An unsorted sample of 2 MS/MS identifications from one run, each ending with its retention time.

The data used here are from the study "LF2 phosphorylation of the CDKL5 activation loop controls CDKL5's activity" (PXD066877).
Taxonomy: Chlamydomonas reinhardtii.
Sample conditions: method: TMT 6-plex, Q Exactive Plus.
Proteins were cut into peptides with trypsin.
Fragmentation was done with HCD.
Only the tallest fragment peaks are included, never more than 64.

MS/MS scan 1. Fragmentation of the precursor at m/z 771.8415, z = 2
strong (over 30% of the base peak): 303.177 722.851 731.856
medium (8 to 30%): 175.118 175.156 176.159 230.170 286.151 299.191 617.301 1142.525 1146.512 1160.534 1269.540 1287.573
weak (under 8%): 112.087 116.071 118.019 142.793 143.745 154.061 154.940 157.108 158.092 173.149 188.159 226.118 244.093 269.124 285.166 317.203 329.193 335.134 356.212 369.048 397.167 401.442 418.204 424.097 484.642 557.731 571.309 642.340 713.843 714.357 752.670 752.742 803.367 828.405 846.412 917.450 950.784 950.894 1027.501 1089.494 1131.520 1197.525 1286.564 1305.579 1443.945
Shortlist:
* (tmt)-S(ph)GGGTAGEAGADQR | 0.99
Matched peaks: 303.177: y2, 722.851: precursor-H3PO4²⁺, 230.170: cleaved tag, 175.118: y1, 1142.525: b12-H3PO4, 617.301: y6, 286.151: y2-NH3, 1146.512: y13, 828.405: b8-H3PO4, 285.166: y2-H2O, 397.167: b1, 158.092: y1-NH3, 1027.501: b11-H3PO4, 642.340: b6-H3PO4, 244.093: DQ internal, 356.212: b2-H3PO4, 1089.494: y12, 571.309: b5-H3PO4, 418.204: y3, 803.367: y8, 112.087: imm R-NH3, 157.108: y1-H2O
Recorded at 65.6 min

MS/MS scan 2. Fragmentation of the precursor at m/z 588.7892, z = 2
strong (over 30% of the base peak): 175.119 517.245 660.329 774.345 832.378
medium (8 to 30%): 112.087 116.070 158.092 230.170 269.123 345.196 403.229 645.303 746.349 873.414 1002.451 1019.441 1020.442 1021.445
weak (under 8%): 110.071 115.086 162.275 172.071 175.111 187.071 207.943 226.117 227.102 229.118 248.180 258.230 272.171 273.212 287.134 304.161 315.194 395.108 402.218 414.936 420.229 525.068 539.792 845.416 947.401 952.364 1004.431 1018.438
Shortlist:
* (tmt)-DGDAGEVER | 0.99
Matched peaks: 175.119: y1, 660.329: y6, 774.345: b6, 517.245: b3, 832.378: y8, 645.303: b5, 230.170: cleaved tag, 746.349: a6, 403.229: y3, 873.414: b7, 345.196: b1, 158.092: y1-NH3, 112.087: imm R-NH3, 1002.451: b8, 287.134: y2-NH3, 187.071: DA internal, 845.416: a7, 304.161: y2, 229.118: EV internal, 402.218: b2
Recorded at 66.5 min